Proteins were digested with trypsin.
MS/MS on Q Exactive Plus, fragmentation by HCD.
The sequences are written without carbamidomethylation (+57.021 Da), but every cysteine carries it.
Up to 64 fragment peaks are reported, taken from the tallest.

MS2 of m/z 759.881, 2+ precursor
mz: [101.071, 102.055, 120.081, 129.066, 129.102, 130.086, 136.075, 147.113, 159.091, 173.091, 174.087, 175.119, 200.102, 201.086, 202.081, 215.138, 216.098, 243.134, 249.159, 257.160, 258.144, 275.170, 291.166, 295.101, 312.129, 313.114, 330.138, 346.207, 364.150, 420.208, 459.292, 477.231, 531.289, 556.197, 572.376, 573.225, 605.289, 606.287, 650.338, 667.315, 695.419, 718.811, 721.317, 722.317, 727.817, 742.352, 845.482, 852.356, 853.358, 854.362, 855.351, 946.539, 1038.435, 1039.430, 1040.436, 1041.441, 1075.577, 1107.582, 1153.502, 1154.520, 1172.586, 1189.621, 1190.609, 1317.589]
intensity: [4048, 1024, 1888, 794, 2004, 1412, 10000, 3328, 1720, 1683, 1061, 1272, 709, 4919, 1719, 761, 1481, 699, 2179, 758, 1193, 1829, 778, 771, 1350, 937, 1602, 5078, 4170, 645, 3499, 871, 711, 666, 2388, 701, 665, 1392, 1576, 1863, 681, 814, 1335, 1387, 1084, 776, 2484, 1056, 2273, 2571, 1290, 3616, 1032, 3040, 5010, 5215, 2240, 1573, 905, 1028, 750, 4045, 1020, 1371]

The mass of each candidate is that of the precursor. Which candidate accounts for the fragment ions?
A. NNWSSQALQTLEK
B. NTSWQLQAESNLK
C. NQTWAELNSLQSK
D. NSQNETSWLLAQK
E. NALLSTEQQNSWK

Answer: D, NSQNETSWLLAQK.

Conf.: 99%
Fragment ions: 101.071 [immonium Q], 102.055 [immonium E], 129.102 [y1-H2O], 130.086 [y1-NH3], 147.113 [y1], 159.091 [immonium W], 174.087 [a2], 202.081 [b2], 257.160 [y2-H2O], 258.144 [y2-NH3], 275.170 [y2], 312.129 [b3-H2O], 313.114 [b3-NH3], 330.138 [b3], 346.207 [y3], 459.292 [y4], 556.197 [b5-NH3], 572.376 [y5], 573.225 [b5], 650.338 [y11-H2O++], 845.482 [y7], 946.539 [y8], 1075.577 [y9], 1172.586 [y10-NH3], 1189.621 [y10]